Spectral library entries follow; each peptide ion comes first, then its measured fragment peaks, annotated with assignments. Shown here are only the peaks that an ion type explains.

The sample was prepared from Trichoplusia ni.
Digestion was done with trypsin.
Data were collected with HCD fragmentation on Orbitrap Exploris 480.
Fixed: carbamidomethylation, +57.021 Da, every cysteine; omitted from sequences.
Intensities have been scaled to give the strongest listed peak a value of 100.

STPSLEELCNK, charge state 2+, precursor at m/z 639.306
```text
129.10[34] [y_1-H2O]
130.09[17] [y_1-NH3]
133.04[80] [C(cam) immonium]
147.11[21] [y_1]
161.09[38] [a_2]
189.09[23] [b_2]
244.13[7] [y_2-NH3]
261.16[41] [y_2]
280.17[17] [internal-PSL-H2O]
298.18[8] [internal-PSL]
355.16[4] [b_4-H2O]
372.18[7] [internal-LEE]
399.23[4] [internal-TPSL]
403.18[4] [y_3-H2O]
404.16[6] [y_3-NH3]
421.19[34] [y_3]
427.22[17] [internal-PSLE]
459.21[6] [internal-SLEE]
534.27[26] [y_4]
536.27[10] [y_9-H2O^2]
545.27[100] [y_9^2]
556.27[13] [internal-PSLEE]
630.30[4] [precursor-H2O^2]
645.31[7] [y_5-H2O]
663.32[28] [y_5]
669.35[8] [internal-PSLEEL]
774.35[8] [y_6-H2O]
792.36[58] [y_6]
905.44[57] [y_7]
974.47[7] [y_8-H2O]
992.48[90] [y_8]
1089.53[59] [y_9]
```
Confidence: 99%

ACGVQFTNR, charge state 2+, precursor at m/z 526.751
```text
120.08[30] [F immonium]
129.10[20] [internal-GV-CO]
133.04[6] [C(cam) immonium]
157.10[6] [internal-GV]
175.12[19] [y_1]
204.08[17] [a_2]
218.06[10] [internal-CG]
232.08[28] [b_2]
272.14[6] [y_2-NH3]
276.14[3] [internal-QF]
285.16[5] [internal-GVQ]
289.10[26] [b_3]
289.16[6] [y_2]
317.13[11] [internal-CGV]
373.19[2] [y_3-NH3]
390.21[14] [y_3]
537.28[32] [y_4]
647.33[7] [y_5-H2O]
648.32[12] [y_5-NH3]
665.34[60] [y_5]
764.41[17] [y_6]
803.43[3] [y_7-H2O]
804.41[7] [y_7-NH3]
821.43[100] [y_7]
981.46[5] [y_8]
```
Confidence: 99%